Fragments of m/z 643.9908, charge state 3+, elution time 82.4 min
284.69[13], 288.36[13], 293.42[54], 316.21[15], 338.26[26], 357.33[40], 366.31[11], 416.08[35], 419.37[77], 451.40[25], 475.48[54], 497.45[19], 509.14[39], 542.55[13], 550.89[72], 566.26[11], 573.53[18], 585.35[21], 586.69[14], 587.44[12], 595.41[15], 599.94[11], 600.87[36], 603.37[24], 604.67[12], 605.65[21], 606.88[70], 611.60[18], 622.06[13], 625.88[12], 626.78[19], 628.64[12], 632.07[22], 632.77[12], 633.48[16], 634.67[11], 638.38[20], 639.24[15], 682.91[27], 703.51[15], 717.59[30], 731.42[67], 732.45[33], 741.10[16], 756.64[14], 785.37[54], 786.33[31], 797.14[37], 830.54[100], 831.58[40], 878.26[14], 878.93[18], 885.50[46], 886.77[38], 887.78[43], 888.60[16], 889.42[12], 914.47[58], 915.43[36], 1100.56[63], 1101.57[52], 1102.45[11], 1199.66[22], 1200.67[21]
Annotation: y2 at 338.26, b1 at 419.37, y3 at 475.48, b6^2+ at 509.14, y7^2+ at 550.89, b7^2+ at 573.53, b3-H2O at 585.35, b3 at 603.37, y4 at 638.38, a4 at 703.51, b4 at 731.42, b4 iso1 at 732.45, y11^2+ at 756.64, y5 at 785.37, y5 iso1 at 786.33, b10^2+ at 797.14, b5 at 830.54, b5 iso1 at 831.58, y6 at 914.47, y6 iso1 at 915.43, y7 at 1100.56, y7 iso1 at 1101.57, y8 at 1199.66, y8 iso1 at 1200.67
Assignment: (+304.21)-NPSQVWEFYHYR
Probability: 0.99
Elemental formula: C85[13C]7H125N21[15N]2O23; Matched intensity: 54%; From protein: NAD-dependent protein deacylase sirtuin-5, mitochondrial (Sirt5, Q8K2C6); Organism: Mus musculus; Order taken from the database: P2-S3, Y11-R12

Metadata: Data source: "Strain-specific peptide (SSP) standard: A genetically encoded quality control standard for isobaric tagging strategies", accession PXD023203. Organism: Mus musculus. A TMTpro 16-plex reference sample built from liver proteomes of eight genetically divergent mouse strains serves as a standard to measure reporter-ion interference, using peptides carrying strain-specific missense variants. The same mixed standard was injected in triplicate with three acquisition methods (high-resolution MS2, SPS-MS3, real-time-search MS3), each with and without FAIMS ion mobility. Conditions of this sample: material: liver; mixed channels: liver from 8 mouse strains (129S1/SvImJ, A/J, C57BL/6J, CAST/EiJ, NOD/ShiLtJ, NZO/HlLtJ, PWK/PhJ, WSB/EiJ). The digestion used trypsin. Measured on Orbitrap Eclipse (CID). The fragment scans are low resolution (about ±0.5 m/z).